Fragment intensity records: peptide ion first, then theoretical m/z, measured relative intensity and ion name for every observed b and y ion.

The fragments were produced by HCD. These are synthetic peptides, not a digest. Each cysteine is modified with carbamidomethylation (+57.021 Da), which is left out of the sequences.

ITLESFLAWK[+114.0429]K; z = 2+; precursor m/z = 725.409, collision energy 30
147.113 260 y1
215.139 739 b2
389.251 410 y2
457.266 160 b4
575.330 509 y3
618.343 180 y9++
646.367 819 y4
668.867 190 y10++
691.366 70 b6
759.451 629 y5
906.520 370 y6
993.552 999 y7
1122.594 759 y8
1235.678 360 y9
1336.726 170 y10

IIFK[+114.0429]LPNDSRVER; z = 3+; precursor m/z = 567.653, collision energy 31
175.119 30 y1
227.175 90 b2
323.685 110 y5++
486.746 190 y8++
543.289 230 y9++
616.382 20 b4
646.363 40 y5
664.357 240 y10++
737.892 999 y11++
794.434 170 y12++
972.486 10 y8

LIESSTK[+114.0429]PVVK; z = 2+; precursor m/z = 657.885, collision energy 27
147.113 90 y1
227.175 360 b2
246.181 30 y2
356.218 170 b3
436.764 40 y7++
442.302 320 y4
544.801 180 y9++
601.343 80 y10++
684.440 100 y5
785.488 180 y6
872.520 230 y7
959.552 519 y8
1088.595 999 y9
1168.657 50 b10

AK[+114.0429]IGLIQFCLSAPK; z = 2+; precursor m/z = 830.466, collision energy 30
147.113 50 y1
244.166 310 y2
314.182 460 b2
315.203 110 y3
402.235 160 y4
427.266 519 b3
484.288 100 b4
515.319 60 y5
597.372 170 b5
673.879 20 y12++
675.349 160 y6
710.456 150 b6
794.948 60 y13++
822.418 260 y7
838.515 50 b7
950.476 490 y8
985.583 40 b8
1063.560 529 y9
1176.645 200 y10
1233.666 999 y11
1258.698 30 b10
1346.750 829 y12
1416.767 40 b12

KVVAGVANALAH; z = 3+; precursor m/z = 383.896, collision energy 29
156.077 999 y1
206.121 20 y4++
227.114 739 y2
228.171 20 b2
263.143 30 y5++
298.661 20 y6++
327.239 60 b3
340.198 230 y3
398.276 50 b4
411.235 240 y4
455.298 599 b5
525.278 190 y5
554.366 380 b6
596.315 100 y6
625.403 60 b7
739.446 20 b8

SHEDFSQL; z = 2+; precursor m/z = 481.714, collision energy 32
132.102 779 y1
225.098 799 b2
260.160 30 y2
308.622 20 b5++
352.138 110 b6++
354.141 450 b3
469.168 999 b4
616.236 869 b5
703.268 410 b6
831.327 120 b7